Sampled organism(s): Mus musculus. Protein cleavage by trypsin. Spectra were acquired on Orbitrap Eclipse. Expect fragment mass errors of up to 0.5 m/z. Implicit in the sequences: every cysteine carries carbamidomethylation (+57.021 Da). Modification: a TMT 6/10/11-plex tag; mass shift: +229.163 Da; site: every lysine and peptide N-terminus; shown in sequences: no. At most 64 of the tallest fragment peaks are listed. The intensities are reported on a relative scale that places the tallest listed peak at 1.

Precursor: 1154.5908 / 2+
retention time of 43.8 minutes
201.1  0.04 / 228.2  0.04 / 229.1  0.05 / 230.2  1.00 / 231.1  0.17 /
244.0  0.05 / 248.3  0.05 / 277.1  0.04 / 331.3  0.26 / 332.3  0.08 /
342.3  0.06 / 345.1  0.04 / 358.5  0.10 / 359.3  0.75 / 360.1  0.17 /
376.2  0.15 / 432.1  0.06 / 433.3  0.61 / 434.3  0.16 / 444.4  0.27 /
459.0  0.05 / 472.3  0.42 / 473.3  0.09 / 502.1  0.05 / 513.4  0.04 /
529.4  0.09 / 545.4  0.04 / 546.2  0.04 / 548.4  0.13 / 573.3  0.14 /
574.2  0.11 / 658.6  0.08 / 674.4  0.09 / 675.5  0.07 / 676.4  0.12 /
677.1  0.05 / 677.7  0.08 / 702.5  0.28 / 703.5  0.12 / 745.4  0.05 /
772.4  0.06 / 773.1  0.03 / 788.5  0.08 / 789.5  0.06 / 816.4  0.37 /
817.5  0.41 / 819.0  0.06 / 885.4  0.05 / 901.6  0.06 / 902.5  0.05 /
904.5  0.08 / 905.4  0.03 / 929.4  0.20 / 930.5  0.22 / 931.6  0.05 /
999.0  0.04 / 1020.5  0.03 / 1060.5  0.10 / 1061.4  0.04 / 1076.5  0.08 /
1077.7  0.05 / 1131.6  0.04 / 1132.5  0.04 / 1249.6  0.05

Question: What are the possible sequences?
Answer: EITENLMATGDLDQDGK, high, 98%

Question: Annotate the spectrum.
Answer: b1 = 359.3, y2 = 433.3, b2 = 472.3, b5 = 816.4, b4 = 702.5, a2 = 444.4, a1 = 331.3, b6 = 929.4, b1 isotope = 360.1, y2 isotope = 434.3, y1 = 376.2, b3 = 573.3, y3 = 548.4, y4 = 676.4, b4 isotope = 703.5, b7 = 1060.5, a4 = 674.4, b2 isotope = 473.3, a5 = 788.5, y6 = 904.5, y8 = 1076.5, a6 = 901.6, y8 isotope = 1077.7, b7 isotope = 1061.4, a3 = 545.4, b8 = 1131.6, y6 isotope = 905.4

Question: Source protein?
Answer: Plastin-2 (Lcp1, Q61233), residues 52 to 68.

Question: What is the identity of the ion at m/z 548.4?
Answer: The ion observed at m/z 548.4 is y3. It represents the last 3 residues (DGK), charge 1+.